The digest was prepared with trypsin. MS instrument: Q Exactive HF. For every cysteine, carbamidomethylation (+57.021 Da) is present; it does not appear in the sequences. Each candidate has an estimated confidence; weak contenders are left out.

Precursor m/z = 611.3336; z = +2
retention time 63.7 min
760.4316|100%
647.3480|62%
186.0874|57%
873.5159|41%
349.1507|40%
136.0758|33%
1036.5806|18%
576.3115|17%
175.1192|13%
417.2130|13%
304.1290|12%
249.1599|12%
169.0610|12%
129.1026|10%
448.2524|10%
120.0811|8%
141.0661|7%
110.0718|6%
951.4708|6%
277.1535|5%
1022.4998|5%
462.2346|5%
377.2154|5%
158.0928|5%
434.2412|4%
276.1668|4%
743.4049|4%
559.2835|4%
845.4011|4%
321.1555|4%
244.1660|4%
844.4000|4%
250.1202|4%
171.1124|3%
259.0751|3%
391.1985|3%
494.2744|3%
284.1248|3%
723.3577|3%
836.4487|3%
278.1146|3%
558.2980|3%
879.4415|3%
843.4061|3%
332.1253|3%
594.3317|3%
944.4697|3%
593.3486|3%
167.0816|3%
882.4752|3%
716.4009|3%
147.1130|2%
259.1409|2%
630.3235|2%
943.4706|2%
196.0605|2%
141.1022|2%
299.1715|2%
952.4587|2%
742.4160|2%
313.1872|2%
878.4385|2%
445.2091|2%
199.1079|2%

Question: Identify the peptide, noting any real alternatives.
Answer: ANYILAQATTR
Conf.: 0.99
Next best: nothing close

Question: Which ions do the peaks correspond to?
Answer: y1 +R 175.12, y2 +T 276.17, y3 +T 377.22, y4 +A 448.25, y5 +Q 576.31, y6 +A 647.35, y7 +L 760.43, y8 +I 873.52, y9 +Y 1036.58, b2 +AN 186.09, b3 +Y 349.15, b4 +I 462.23, y2-NH3 259.14, y5-NH3 559.28, y6-NH3 630.32, y7-H2O 742.42, y7-NH3 743.40, b2-NH3 169.06, b3-NH3 332.13, b4-NH3 445.21, b5-NH3 558.30, a2 158.09, a3 321.16, a4 434.24, int(YI-CO) 249.16, int(NY-CO) 250.12, int(YI) 277.15, int(NY) 278.11, int(LAQ) 313.19, int(NYI) 391.20, imm. Y 136.08